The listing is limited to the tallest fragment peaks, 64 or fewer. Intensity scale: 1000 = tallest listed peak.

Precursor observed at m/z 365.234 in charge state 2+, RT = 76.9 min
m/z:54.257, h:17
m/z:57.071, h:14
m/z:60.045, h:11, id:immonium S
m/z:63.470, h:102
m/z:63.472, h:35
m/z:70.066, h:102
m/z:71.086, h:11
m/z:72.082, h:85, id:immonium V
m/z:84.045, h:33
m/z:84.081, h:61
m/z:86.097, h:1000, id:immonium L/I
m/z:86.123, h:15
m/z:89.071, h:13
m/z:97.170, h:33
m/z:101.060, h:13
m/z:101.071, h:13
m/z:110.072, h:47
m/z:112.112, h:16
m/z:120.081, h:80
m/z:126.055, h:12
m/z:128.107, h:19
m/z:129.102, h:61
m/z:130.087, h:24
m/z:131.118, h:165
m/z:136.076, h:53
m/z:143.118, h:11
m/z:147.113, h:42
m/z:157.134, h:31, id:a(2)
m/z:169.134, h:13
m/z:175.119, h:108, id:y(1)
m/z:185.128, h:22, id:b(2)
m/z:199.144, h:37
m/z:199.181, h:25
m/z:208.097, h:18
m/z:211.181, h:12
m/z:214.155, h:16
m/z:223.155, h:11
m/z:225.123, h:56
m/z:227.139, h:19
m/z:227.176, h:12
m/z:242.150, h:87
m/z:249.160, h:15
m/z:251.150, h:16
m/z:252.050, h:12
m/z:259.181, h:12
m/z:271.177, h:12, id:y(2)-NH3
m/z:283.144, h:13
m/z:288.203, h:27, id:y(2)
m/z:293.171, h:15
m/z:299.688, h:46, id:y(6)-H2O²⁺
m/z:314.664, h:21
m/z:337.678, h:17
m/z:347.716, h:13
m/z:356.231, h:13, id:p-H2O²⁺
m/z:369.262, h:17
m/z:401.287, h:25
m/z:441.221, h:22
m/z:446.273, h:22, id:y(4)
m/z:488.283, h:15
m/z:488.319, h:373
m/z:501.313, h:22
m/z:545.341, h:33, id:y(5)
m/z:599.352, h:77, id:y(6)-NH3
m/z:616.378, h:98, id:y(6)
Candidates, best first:
#1 LAVSALR (likely, 75%)
#2 IAVSAIR (long shot, 10%)
#3 LAASVLR (long shot, 5%)
Neutral mass: 728.453 Da

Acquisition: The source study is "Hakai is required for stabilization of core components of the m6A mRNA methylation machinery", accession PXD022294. Sample source (organism): Drosophila melanogaster. Sample details: strain: S2R+; material: cells; genotype: control knockdown (lacZ dsRNA). Protease: trypsin. The instrument in this experiment was Q Exactive Plus; ions were fragmented by HCD.